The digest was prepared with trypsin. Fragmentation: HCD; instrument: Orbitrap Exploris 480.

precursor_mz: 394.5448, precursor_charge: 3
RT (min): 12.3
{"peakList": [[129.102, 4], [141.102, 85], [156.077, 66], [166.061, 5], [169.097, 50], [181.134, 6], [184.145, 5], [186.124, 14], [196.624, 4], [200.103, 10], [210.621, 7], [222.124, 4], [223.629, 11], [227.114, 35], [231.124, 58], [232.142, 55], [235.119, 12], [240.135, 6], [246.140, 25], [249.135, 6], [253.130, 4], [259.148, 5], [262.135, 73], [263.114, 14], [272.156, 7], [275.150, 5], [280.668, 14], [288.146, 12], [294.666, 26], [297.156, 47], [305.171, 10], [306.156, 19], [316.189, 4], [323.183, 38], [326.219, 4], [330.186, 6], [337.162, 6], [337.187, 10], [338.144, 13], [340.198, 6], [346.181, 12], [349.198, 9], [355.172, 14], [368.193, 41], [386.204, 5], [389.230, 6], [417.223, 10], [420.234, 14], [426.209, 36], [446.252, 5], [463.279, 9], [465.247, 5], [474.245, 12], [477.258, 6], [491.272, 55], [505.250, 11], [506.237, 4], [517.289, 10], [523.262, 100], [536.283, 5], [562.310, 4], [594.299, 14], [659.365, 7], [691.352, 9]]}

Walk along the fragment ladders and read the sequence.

Taking the precursor at m/z 394.5448 with its charge of 3+, we get a neutral mass of 1180.613 Da.

With water plus a proton (19.018) as the starting point, the y ladder from the C-terminus reads:
y1 156.077: +137.059 = H
y2 227.114: +71.037 = A
y3 355.172: +128.058 = Q
y4 426.209: +71.037 = A
y5 523.262: +97.053 = P
y6 594.299: +71.037 = A
y7 691.352: +97.053 = P
The last y ion falls 490.27 short of MH+, which corresponds to a stretch that the mass alone does not identify

For the b series, read from the N-terminus and start from a proton (1.007):
b1 186.124: +185.117 = K with the terminal +57.02
b2 323.183: +137.059 = H
b3 420.234: +97.051 = P
b4 491.272: +71.038 = A
b6 659.365: +168.093 = tentatively A + P, order unknown

The spectrum is assigned to (+57.02)-KHPAPAPAQAH, calculated mass 1180.610 Da.

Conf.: 85%
Fragment matches:
int(PA-CO): 141.102
y(1): 156.077
int(PA): 169.097
b(1): 186.124
int(AQ): 200.103
b(3)++: 210.621
y(2): 227.114
int(HP): 235.119
int(APA): 240.135
b(4)++: 246.140
y(5)++: 262.135
b(5)++: 294.666
int(PAQ): 297.156
b(2)-H2O: 305.171
b(2)-NH3: 306.156
b(2): 323.183
b(6)++: 330.186
y(3)-H2O: 337.162
int(PAPA): 337.187
y(3)-NH3: 338.144
y(7)++: 346.181
y(3): 355.172
int(APAQ): 368.193
b(3): 420.234
y(4): 426.209
a(4): 463.279
int(PAPAQ): 465.247
b(4)-NH3: 474.245
b(4): 491.272
y(5)-NH3: 506.237
y(5): 523.262
int(PAPAQA): 536.283
y(6): 594.299
b(6): 659.365
y(7): 691.352